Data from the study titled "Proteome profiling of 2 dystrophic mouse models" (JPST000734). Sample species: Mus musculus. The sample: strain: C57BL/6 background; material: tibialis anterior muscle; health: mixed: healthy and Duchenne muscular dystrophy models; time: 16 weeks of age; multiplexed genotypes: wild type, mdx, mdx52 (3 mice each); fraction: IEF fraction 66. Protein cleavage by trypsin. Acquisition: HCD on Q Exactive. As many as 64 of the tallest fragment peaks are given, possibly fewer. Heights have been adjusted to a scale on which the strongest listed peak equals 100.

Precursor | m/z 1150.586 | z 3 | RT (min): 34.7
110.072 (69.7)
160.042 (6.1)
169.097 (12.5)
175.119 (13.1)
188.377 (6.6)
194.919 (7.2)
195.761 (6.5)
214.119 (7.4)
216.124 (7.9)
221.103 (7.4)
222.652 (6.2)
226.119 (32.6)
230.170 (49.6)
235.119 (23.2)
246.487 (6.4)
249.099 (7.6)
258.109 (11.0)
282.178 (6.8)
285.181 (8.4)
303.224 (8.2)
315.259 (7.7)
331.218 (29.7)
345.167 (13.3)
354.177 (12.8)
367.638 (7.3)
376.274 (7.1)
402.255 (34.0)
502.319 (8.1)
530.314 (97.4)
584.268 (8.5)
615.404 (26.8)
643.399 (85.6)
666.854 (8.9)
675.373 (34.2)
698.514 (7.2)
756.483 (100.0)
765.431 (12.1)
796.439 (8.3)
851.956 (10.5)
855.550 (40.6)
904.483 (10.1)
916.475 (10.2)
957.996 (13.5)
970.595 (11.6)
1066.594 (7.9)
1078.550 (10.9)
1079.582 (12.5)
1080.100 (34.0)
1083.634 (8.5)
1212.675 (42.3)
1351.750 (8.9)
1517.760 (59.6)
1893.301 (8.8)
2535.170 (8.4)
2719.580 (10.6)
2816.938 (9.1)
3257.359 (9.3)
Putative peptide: [TMT6plex]-TAQIIVNNEHPQQETPAAEASSGATTGTVAAR [very likely, 90%]
Mods: a TMT 6/10/11-plex tag on the N-terminus
Chemical formula: C141[13C]4H238N43[15N]O53
Monoisotopic mass: 3448.7385 Da
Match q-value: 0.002
Protein match: EGF-containing fibulin-like extracellular matrix protein 1 (Efemp1, Q8BPB5)
Neutral mass: 3448.736 Da
Order taken from the database: H10-Q13, P16-A20, G23-T25, T26-A31
Peak labels:
- b5, 756.483
- b3, 530.314
- b4, 643.399
- imm H, 110.072
- y17, 1517.760
- intact tag, 230.170
- b9, 1212.675
- b6, 855.550
- y7, 675.373
- b2, 402.255
- int PQ, 226.119
- b1, 331.218
- a4, 615.404
- int HP, 235.119
- b15-H2O++, 957.996
- y1, 175.119
- int PQQ, 354.177
- int PA, 169.097
- int QE, 258.109
- y12, 1078.550
- b13++, 851.956
- b14++, 916.475
- y10, 904.483
- b10-NH3++, 666.854
- int PQQET, 584.268
- b8, 1083.634
- a1, 303.224
- a3, 502.319
- int VN, 214.119